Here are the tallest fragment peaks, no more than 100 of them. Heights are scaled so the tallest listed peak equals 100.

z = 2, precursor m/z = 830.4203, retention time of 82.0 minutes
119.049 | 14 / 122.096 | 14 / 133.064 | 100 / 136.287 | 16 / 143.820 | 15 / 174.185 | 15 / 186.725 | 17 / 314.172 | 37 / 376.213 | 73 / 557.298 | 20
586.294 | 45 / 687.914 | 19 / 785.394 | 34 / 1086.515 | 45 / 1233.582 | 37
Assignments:
- b3, 314.172
- y5, 586.294
- y7, 785.394
- y10, 1086.515
- y11, 1233.582
Top candidate: VDVIFSDVAQPDQAR
Probability correct: 0.90
Runners-up: none
Molecular formula: C72H114N20O25
Calculated monoisotopic mass: 1658.8264 Da
Error: -0.2 ppm
Measured neutral mass: 1658.826 Da
Peptide ends: one end was not made by the enzyme
Stretches of unproven order: V1-V3, S6-V8, A9-Q10, P11-R15

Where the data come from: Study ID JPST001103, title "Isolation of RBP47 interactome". Organism: Arabidopsis thaliana. Recorded for this sample: material: leaf; extract: anti-GFP immunoprecipitate, on-bead tryptic digest. Protein digestion was performed with trypsin. Acquisition instrument: LTQ Orbitrap.